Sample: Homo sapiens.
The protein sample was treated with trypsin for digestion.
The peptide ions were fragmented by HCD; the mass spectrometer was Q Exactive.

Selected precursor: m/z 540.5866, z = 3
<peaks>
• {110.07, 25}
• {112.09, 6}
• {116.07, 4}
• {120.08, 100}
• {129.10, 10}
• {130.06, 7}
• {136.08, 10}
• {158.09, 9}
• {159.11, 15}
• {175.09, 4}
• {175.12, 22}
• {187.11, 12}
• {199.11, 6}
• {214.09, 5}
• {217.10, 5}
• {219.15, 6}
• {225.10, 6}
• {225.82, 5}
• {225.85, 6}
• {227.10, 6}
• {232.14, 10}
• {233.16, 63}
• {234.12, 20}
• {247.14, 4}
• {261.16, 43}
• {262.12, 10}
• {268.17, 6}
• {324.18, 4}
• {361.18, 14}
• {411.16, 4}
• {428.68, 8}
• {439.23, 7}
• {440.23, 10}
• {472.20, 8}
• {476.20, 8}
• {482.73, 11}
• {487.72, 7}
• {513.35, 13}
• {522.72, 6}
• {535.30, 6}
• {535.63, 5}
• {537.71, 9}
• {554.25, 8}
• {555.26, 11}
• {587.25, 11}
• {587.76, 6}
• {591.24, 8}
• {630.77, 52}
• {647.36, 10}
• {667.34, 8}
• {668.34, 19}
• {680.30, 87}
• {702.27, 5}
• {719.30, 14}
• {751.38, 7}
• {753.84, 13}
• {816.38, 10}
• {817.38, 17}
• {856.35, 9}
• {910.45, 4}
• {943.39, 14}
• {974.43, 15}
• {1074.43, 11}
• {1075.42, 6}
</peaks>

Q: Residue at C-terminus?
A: R = arginine.

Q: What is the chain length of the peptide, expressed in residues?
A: It contains 14 residues.

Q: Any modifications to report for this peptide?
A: None.

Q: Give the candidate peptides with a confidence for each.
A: LFVSVMSHQDDEGR
Match probability: 0.99
Competing matches: nothing close

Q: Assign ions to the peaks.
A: 175.12: y1, 232.14: y2, 361.18: y3, 476.20: y4, 591.24: y5, 719.30: y6, 856.35: y7, 428.68: y7++, 943.39: y8, 472.20: y8++, 1074.43: y9, 537.71: y9++, 587.25: y10++, 630.77: y11++, 680.30: y12++, 753.84: y13++, 261.16: b2, 158.09: y1-NH3, 702.27: y6-NH3, 233.16: a2, 159.11: internal-VS-CO, 187.11: internal-VS, 219.15: internal-FV-CO, 225.10: internal-SH, 247.14: internal-FV, 110.07: imm. H, 112.09: imm. R-NH3, 120.08: imm. F

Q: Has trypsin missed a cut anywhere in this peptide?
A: None.

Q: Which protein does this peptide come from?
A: Protein polybromo-1 (PBRM1, Q86U86), residues 785 to 798.